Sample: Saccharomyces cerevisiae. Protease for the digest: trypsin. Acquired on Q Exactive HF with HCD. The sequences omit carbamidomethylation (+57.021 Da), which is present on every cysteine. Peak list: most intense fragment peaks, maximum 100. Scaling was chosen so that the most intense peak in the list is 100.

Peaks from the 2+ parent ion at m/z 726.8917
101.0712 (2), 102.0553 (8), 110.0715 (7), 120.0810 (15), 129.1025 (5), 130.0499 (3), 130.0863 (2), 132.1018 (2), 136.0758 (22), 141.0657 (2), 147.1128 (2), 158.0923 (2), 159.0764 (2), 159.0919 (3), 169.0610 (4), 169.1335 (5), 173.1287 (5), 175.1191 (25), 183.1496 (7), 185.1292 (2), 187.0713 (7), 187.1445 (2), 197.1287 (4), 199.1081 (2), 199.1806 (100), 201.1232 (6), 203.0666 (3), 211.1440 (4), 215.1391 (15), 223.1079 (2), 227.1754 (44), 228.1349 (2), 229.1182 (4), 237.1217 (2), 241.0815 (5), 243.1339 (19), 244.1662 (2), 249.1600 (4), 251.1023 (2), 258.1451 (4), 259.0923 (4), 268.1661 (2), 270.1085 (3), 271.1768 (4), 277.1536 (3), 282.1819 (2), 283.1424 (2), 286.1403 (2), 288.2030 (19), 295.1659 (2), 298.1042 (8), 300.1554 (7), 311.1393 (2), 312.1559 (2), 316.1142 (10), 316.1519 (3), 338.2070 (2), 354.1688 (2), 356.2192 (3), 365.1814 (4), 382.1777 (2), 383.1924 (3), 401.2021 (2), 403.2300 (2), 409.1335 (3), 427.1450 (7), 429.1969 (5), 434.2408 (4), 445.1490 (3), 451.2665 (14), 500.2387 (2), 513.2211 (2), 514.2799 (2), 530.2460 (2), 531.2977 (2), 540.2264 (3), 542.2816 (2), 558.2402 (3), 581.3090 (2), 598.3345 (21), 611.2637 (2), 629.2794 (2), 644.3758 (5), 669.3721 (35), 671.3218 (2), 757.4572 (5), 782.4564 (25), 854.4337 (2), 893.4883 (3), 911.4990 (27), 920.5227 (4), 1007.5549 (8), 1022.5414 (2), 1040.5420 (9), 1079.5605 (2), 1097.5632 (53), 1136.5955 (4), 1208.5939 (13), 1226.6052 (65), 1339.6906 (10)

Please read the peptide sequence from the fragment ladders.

Since the precursor at m/z 726.8917 has charge 2+, its neutral mass is 1451.769 Da.

y series (read from the C-terminus; start 19.018, water plus a proton):
y1 175.1191: +156.1013 = R
y2 288.2030: +113.0839 = L/I
y3 451.2665: +163.0635 = Y
y4 598.3345: +147.0680 = F
y5 669.3721: +71.0376 = A
y6 782.4564: +113.0843 = L/I
y7 911.4990: +129.0426 = E
y8 1040.5420: +129.0430 = E
y9 1097.5632: +57.0212 = G
y10 1226.6052: +129.0420 = E
y11 1339.6906: +113.0854 = L/I
Remaining mass between the last y ion and MH+: 113.09 = L/I

b fragments, read from the N-terminus, starting with one proton (1.007):
b2 227.1754: +226.1681 = maybe L/I + L/I
b3 356.2192: +129.0438 = E
b(n) 542.2816: +186.0624 = a gap consistent with W, or A + D, or E + G
b(n) 671.3218: +129.0402 = E

Peptide: ILEGEELAFYLR | calculated mass: 1451.766 Da. The steps do not tell L from I, so the letters chosen there are not shown by the ladders.

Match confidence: confident, 99%
Annotated peaks: 102.0553 = E immonium | 120.0810 = F immonium | 136.0758 = Y immonium | 158.0923 = y_1-NH3 | 159.0764 = int. EG-CO | 169.0610 = int. EG-H2O | 175.1191 = y_1 | 185.1292 = int. LA | 187.0713 = int. EG | 199.1806 = a_2 | 215.1391 = int. LE-CO | 227.1754 = b_2 | 241.0815 = int. EE-H2O | 243.1339 = int. LE | 249.1600 = int. YL-CO | 259.0923 = int. EE | 271.1768 = y_2-NH3 | 277.1536 = int. YL | 283.1424 = int. FY-CO | 288.2030 = y_2 | 298.1042 = int. EGE-H2O | 300.1554 = int. LEG | 311.1393 = int. FY | 316.1142 = int. EGE | 338.2070 = b_3-H2O | 356.2192 = b_3 | 382.1777 = int. AFY | 429.1969 = int. LEGE | 434.2408 = y_3-NH3 | 451.2665 = y_3 | 542.2816 = b_5 | 581.3090 = y_4-NH3 | 598.3345 = y_4 | 669.3721 = y_5 | 671.3218 = b_6 | 782.4564 = y_6 | 893.4883 = y_7-H2O | 911.4990 = y_7 | 1040.5420 = y_8 | 1079.5605 = y_9-H2O | 1097.5632 = y_9 | 1208.5939 = y_10-H2O | 1226.6052 = y_10 | 1339.6906 = y_11